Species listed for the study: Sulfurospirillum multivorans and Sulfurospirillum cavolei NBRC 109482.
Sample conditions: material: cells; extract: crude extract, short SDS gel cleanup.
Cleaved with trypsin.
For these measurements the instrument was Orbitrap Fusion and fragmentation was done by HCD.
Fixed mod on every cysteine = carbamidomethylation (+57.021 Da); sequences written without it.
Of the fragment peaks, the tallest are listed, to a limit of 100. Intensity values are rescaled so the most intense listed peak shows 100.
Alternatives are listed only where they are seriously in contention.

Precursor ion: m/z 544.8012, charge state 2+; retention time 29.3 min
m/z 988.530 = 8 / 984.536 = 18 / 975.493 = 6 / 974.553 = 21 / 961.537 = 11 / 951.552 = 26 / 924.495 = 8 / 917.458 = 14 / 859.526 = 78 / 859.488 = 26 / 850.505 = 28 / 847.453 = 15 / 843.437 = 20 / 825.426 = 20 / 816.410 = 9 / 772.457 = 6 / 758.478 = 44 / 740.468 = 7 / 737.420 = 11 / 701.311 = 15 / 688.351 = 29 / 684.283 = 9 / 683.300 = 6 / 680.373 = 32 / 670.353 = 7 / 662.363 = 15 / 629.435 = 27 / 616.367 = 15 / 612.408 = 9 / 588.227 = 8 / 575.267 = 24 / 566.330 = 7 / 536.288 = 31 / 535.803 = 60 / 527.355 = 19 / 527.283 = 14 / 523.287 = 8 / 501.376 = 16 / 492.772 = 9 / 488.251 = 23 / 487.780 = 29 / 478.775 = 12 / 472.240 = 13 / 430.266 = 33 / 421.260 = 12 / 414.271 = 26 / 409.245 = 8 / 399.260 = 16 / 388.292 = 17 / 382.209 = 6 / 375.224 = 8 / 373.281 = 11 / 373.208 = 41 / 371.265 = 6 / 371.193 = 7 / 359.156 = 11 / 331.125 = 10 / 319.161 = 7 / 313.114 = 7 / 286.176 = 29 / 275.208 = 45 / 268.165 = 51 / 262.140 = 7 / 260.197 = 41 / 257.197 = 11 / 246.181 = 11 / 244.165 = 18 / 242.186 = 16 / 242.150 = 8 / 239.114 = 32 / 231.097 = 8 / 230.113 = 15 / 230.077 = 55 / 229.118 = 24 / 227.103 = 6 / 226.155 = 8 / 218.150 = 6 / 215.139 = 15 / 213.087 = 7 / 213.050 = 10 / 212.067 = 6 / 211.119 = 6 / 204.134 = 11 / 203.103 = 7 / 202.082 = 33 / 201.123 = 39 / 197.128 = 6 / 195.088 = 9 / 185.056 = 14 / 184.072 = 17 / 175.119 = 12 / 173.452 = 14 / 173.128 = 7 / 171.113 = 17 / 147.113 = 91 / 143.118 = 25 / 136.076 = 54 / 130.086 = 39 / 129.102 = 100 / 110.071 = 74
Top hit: NDTEQLIKK (confidence 99%)
Molecular formula: C46H81N13O17
Theoretical neutral mass: 1087.5873 Da
Mass error: +0.5 ppm
Explained intensity: 40%
Bonds covered: 8 of 8
From protein: Phosphoribosylaminoimidazole-succinocarboxamide synthase (purC, A0AA86AMZ5)
Precursor neutral mass: 1087.588 Da
Cleavage: one end was not made by the enzyme
Residues the ladder does not order: none
Fragment ions:
ion	m/z
y1+	147.113
y2+	275.208
y3+	388.292
y4+	501.376
y5+	629.435
y6+	758.478
y7+	859.526
y7++	430.266
y8+	974.553
y8++	487.780
b2+	230.077
b3+	331.125
b5+	588.227
b6+	701.311
y1-H2O+	129.102
y1-NH3+	130.086
y2-H2O+	257.197
y3-NH3+	371.265
y5-NH3+	612.408
y6-H2O+	740.468
y7-H2O++	421.260
y8-H2O++	478.775
b2-H2O+	212.067
b2-NH3+	213.050
b3-H2O+	313.114
b6-H2O+	683.300
b6-NH3+	684.283
a2+	202.082
p-NH3++	536.288
int TEQ	359.156
int EQL	371.193
int TEQL	472.240